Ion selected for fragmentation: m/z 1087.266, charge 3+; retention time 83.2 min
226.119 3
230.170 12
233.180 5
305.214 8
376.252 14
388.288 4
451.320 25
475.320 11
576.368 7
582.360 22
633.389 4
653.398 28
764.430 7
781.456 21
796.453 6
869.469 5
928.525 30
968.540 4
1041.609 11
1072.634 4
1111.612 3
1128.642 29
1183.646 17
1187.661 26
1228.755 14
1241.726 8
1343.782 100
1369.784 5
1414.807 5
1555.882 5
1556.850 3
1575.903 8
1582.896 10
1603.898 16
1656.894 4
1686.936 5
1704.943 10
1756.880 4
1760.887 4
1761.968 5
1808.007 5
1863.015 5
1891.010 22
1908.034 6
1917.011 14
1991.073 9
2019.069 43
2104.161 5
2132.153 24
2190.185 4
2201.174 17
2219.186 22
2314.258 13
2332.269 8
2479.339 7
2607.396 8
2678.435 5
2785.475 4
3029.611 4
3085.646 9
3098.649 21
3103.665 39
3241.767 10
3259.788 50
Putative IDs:
1) [TMTpro]-AVTGYK[TMTpro]DPYTGEQISLFQAMK[TMTpro] (prob. 99%)
Mods: a TMTpro tag on the N-terminus, a TMTpro tag on K6 and a TMTpro tag on K21; Chemical formula: C130[13C]21H238N28[15N]6O42S; Intensity explained: 76%; Stretches of unproven order: P8-Y9
What each peak is:
- tag ion, 305.214
- b_1, 376.252
- y_1, 451.320
- b_2, 475.320
- b_3, 576.368
- y_2, 582.360
- b_4, 633.389
- y_3, 653.398
- y_4-17, 764.430
- y_4, 781.456
- b_5, 796.453
- y_5, 928.525
- y_6, 1041.609
- y_7-17, 1111.612
- y_7, 1128.642
- b_6, 1228.755
- y_8, 1241.726
- b_7, 1343.782
- y_9, 1369.784
- a_9, 1575.903
- b_9, 1603.898
- y_12, 1656.894
- b_10-18, 1686.936
- b_10, 1704.943
- b_11, 1761.968
- a_12, 1863.015
- b_12, 1891.010
- y_14, 1917.011
- a_13, 1991.073
- b_13, 2019.069
- a_14, 2104.161
- b_14, 2132.153
- b_15-18, 2201.174
- b_15, 2219.186
- b_16-18, 2314.258
- b_16, 2332.269
- b_17, 2479.339
- b_18, 2607.396
- b_19, 2678.435
- y_19, 2785.475
- prec, 3259.788

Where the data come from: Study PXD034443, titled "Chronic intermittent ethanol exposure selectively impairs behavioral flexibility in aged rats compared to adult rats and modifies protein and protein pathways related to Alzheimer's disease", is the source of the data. Species sampled: Rattus norvegicus. Recorded for this sample: material: hippocampus; time: young adult (8 weeks old at start); tmt mix: ethanol gavage and water gavage rats; fraction: 14. Digest: trypsin. The instrument in this experiment was Q Exactive HF.